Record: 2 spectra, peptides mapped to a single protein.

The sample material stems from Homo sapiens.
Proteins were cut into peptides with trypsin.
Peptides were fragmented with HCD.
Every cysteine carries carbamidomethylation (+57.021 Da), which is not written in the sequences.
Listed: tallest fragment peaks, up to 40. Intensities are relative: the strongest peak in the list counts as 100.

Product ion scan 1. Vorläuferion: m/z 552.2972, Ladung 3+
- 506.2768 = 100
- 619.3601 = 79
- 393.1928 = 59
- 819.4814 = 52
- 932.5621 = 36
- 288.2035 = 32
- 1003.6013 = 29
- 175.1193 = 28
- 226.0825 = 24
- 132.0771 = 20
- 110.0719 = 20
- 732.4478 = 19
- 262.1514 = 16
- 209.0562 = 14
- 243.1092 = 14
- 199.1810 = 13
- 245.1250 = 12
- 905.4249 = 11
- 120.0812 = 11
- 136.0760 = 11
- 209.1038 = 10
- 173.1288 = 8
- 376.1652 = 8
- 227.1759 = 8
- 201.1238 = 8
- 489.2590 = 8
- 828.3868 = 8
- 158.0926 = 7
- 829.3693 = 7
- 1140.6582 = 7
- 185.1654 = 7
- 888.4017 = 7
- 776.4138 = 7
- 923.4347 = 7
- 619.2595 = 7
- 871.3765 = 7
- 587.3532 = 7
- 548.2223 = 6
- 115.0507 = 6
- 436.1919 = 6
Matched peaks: 110.07 = Imm-H, 158.09 = y1-NH3, 173.13 = internal-LS-CO, 175.12 = y1, 199.18 = internal-IL-CO, 201.12 = internal-LS, 209.10 = internal-HA, 226.08 = b2-NH3, 227.18 = internal-IL, 243.11 = b2, 245.13 = y2-NH3, 262.15 = y2, 376.17 = y3-NH3, 393.19 = y3, 506.28 = y4, 619.36 = y5, 732.45 = y6, 819.48 = y7, 905.42 = b9-H2O, 923.43 = b9, 932.56 = y8, 1003.60 = y9, 1140.66 = y10
Candidate sequences:
1. NQNGTHALSILLMSR: confident

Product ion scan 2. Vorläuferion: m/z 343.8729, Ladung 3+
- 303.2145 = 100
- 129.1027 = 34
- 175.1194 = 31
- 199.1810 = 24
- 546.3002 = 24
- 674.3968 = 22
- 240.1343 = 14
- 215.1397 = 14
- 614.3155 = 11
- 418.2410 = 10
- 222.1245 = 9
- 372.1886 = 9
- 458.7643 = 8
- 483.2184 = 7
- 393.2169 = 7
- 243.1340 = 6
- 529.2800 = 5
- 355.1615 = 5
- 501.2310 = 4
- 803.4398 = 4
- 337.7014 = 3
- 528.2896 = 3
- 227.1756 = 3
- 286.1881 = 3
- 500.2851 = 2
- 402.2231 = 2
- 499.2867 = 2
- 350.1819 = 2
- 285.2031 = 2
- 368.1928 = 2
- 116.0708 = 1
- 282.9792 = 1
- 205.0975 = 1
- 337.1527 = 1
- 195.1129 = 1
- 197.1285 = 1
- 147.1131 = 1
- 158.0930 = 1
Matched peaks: 158.09 = y1-NH3, 175.12 = y1, 199.18 = a2, 215.14 = internal-LE-CO, 227.18 = b2, 243.13 = internal-LE, 285.20 = y2-H2O, 286.19 = y2-NH3, 303.21 = y2, 337.70 = y5++, 372.19 = internal-KQD, 393.22 = y6-H2O++, 402.22 = y6++, 418.24 = y3, 458.76 = y7++, 499.29 = internal-LEKQ, 500.29 = internal-KQDK, 501.23 = internal-EKQD, 528.29 = y4-H2O, 546.30 = y4, 674.40 = y5, 803.44 = y6
Candidate sequences:
1. ILEKQDKR: confident

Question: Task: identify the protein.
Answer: SIGLEC family-like protein 1 (SIGLECL1, Q8N7X8).

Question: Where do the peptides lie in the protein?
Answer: NQNGTHALSILLMSR (88-102), ILEKQDKR (188-195).

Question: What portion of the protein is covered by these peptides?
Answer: The peptides include 23 of the 197 residues of the protein (12%).